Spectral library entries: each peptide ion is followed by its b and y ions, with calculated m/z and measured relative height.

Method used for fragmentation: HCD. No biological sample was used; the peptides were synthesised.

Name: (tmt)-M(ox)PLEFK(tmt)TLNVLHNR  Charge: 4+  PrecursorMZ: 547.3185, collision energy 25
x=213.61, intensity=0.12, id=y3^2
x=270.16, intensity=0.25, id=y4^2
x=376.71, intensity=0.25, id=y6^2
x=377.21, intensity=0.38, id=b1
x=426.22, intensity=0.88, id=y3
x=539.30, intensity=0.88, id=y4
x=610.86, intensity=0.62, id=b6^2
x=638.37, intensity=0.25, id=y5
x=661.38, intensity=0.75, id=b7^2
x=662.41, intensity=0.25, id=y9^2
x=716.39, intensity=0.25, id=b4
x=717.93, intensity=0.38, id=b8^2
x=735.94, intensity=0.12, id=y10^2
x=752.42, intensity=1.00, id=y6
x=774.95, intensity=0.50, id=b9^2
x=800.46, intensity=0.12, id=y11^2
x=824.48, intensity=0.38, id=b10^2

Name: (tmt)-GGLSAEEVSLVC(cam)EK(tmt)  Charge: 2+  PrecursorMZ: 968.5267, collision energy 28
x=287.19, intensity=0.14, id=b1
x=344.21, intensity=0.20, id=b2
x=376.28, intensity=1.00, id=y1
x=457.30, intensity=0.49, id=b3
x=505.32, intensity=0.34, id=y2
x=544.33, intensity=0.43, id=b4
x=615.37, intensity=0.37, id=b5
x=665.35, intensity=0.98, id=y3
x=744.41, intensity=0.62, id=b6
x=764.42, intensity=0.50, id=y4
x=873.45, intensity=0.78, id=b7
x=877.50, intensity=0.20, id=y5
x=964.53, intensity=0.70, id=y6
x=972.52, intensity=0.79, id=b8
x=1059.55, intensity=0.34, id=b9
x=1063.60, intensity=0.30, id=y7
x=1172.64, intensity=0.25, id=b10
x=1192.64, intensity=0.29, id=y8
x=1271.70, intensity=0.39, id=b11
x=1321.69, intensity=0.19, id=y9
x=1392.72, intensity=0.19, id=y10
x=1431.74, intensity=0.08, id=b12
x=1479.76, intensity=0.16, id=y11

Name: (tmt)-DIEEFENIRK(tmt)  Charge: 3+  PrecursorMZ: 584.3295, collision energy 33
x=266.69, intensity=0.03, id=y2^2
x=323.23, intensity=0.14, id=y3^2
x=345.20, intensity=0.67, id=b1
x=376.28, intensity=1.00, id=y1
x=380.26, intensity=0.51, id=y4^2
x=444.78, intensity=0.03, id=y5^2
x=458.28, intensity=0.26, id=b2
x=518.31, intensity=0.43, id=y6^2
x=532.38, intensity=0.04, id=y2
x=582.83, intensity=0.24, id=y7^2
x=587.32, intensity=0.40, id=b3
x=647.35, intensity=0.19, id=y8^2
x=688.36, intensity=0.15, id=b9^2
x=703.90, intensity=0.40, id=y9^2
x=716.37, intensity=0.61, id=b4
x=863.43, intensity=0.18, id=b5
x=992.48, intensity=0.15, id=b6
x=1035.61, intensity=0.05, id=y6
x=1106.52, intensity=0.09, id=b7

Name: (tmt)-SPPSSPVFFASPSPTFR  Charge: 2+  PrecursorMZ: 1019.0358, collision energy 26
x=175.12, intensity=0.10, id=y1
x=317.20, intensity=0.52, id=b1
x=322.19, intensity=0.02, id=y2
x=414.26, intensity=0.01, id=b2
x=520.29, intensity=0.03, id=y4
x=598.34, intensity=0.05, id=b4
x=685.37, intensity=0.10, id=b5
x=704.37, intensity=0.08, id=y6
x=791.40, intensity=0.08, id=y7
x=812.41, intensity=0.04, id=y15^2
x=860.94, intensity=1.00, id=y16^2
x=862.44, intensity=0.08, id=y8
x=881.49, intensity=0.05, id=b7
x=1009.51, intensity=0.11, id=y9
x=1028.56, intensity=0.04, id=b8
x=1156.58, intensity=0.11, id=y10
x=1175.63, intensity=0.04, id=b9
x=1246.67, intensity=0.05, id=b10
x=1255.65, intensity=0.02, id=y11
x=1333.70, intensity=0.07, id=b11
x=1352.70, intensity=0.23, id=y12
x=1439.73, intensity=0.07, id=y13
x=1517.78, intensity=0.02, id=b13
x=1526.76, intensity=0.06, id=y14
x=1623.82, intensity=0.13, id=y15
x=1720.87, intensity=0.35, id=y16
x=1862.95, intensity=0.02, id=b16

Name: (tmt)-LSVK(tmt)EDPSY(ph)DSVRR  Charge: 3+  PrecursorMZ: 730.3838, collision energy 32
x=175.12, intensity=0.06, id=y1
x=343.25, intensity=0.02, id=b1
x=443.81, intensity=0.01, id=b4^2
x=508.33, intensity=0.03, id=b5^2
x=517.32, intensity=0.07, id=y4
x=530.23, intensity=0.09, id=y8^2
x=565.84, intensity=1.00, id=b6^2
x=836.92, intensity=0.08, id=b10^2
x=923.95, intensity=0.01, id=y13^2
x=1008.02, intensity=0.05, id=b13^2
x=1059.46, intensity=0.21, id=y8
x=1130.68, intensity=0.03, id=b6

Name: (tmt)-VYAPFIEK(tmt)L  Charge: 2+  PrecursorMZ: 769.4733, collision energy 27
x=329.24, intensity=0.81, id=b1
x=488.31, intensity=0.04, id=y6^2
x=489.36, intensity=0.26, id=y2
x=492.30, intensity=0.42, id=b2
x=563.34, intensity=1.00, id=b3
x=618.40, intensity=0.14, id=y3
x=660.39, intensity=0.02, id=b4
x=703.93, intensity=0.52, id=b8^2
x=731.49, intensity=0.07, id=y4
x=807.46, intensity=0.06, id=b5
x=878.55, intensity=0.05, id=y5
x=920.54, intensity=0.08, id=b6
x=975.61, intensity=0.79, id=y6
x=1046.64, intensity=0.23, id=y7
x=1049.59, intensity=0.13, id=b7
x=1209.71, intensity=0.49, id=y8

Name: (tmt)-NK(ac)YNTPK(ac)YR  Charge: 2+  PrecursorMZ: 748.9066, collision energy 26
x=175.12, intensity=1.00, id=y1
x=344.21, intensity=0.50, id=b1
x=514.32, intensity=0.86, id=b2
x=580.32, intensity=0.18, id=b7^2
x=605.34, intensity=0.77, id=y4
x=677.38, intensity=0.57, id=b3
x=706.39, intensity=0.30, id=y5
x=791.42, intensity=0.50, id=b4
x=820.43, intensity=0.43, id=y6
x=892.47, intensity=0.98, id=b5
x=983.49, intensity=0.68, id=y7
x=1153.60, intensity=0.33, id=y8
x=1159.63, intensity=0.37, id=b7
x=1322.69, intensity=0.42, id=b8

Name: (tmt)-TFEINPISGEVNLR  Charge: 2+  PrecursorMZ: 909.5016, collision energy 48
x=175.12, intensity=0.78, id=y1
x=288.20, intensity=0.14, id=y2
x=331.22, intensity=0.75, id=b1
x=402.25, intensity=0.07, id=y3
x=478.29, intensity=0.43, id=b2
x=501.31, intensity=0.22, id=y4
x=606.34, intensity=0.05, id=y11^2
x=607.33, intensity=1.00, id=b3
x=630.36, intensity=0.03, id=y5
x=687.38, intensity=0.06, id=y6
x=720.41, intensity=0.25, id=b4
x=774.41, intensity=0.08, id=y7
x=834.46, intensity=0.36, id=b5
x=887.49, intensity=0.02, id=y8
x=931.51, intensity=0.02, id=b6
x=984.55, intensity=0.11, id=y9
x=1044.59, intensity=0.02, id=b7
x=1098.59, intensity=0.03, id=y10
x=1211.67, intensity=0.03, id=y11

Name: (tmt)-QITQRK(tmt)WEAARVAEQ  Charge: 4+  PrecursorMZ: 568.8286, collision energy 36
x=147.08, intensity=1.00, id=y1
x=276.12, intensity=0.07, id=y2
x=358.23, intensity=0.66, id=b1
x=405.26, intensity=0.14, id=b6^3
x=428.76, intensity=0.21, id=b5^2
x=467.29, intensity=0.17, id=b7^3
x=471.31, intensity=0.59, id=b2
x=510.30, intensity=0.48, id=b8^3
x=524.97, intensity=0.14, id=y11^3
x=533.98, intensity=0.38, id=b9^3
x=557.66, intensity=0.41, id=b10^3
x=567.65, intensity=0.14, id=y12^3
x=572.36, intensity=0.38, id=b3
x=639.03, intensity=0.24, id=y14^3
x=673.36, intensity=0.41, id=y6
x=708.89, intensity=0.55, id=y10^2
x=709.41, intensity=0.72, id=b14^3
x=744.40, intensity=0.83, id=y7
x=873.44, intensity=0.24, id=y8
x=1059.52, intensity=0.24, id=y9

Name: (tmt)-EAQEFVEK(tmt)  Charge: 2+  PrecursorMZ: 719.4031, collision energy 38
x=359.21, intensity=1.00, id=b1
x=376.28, intensity=0.87, id=y1
x=430.25, intensity=0.53, id=b2
x=505.32, intensity=0.57, id=y2
x=558.31, intensity=0.51, id=b3
x=604.39, intensity=0.34, id=y3
x=687.35, intensity=0.68, id=b4
x=751.46, intensity=0.35, id=y4
x=834.42, intensity=0.49, id=b5
x=880.50, intensity=0.17, id=y5
x=933.49, intensity=0.25, id=b6
x=1008.56, intensity=0.10, id=y6
x=1062.53, intensity=0.18, id=b7
x=1079.59, intensity=0.20, id=y7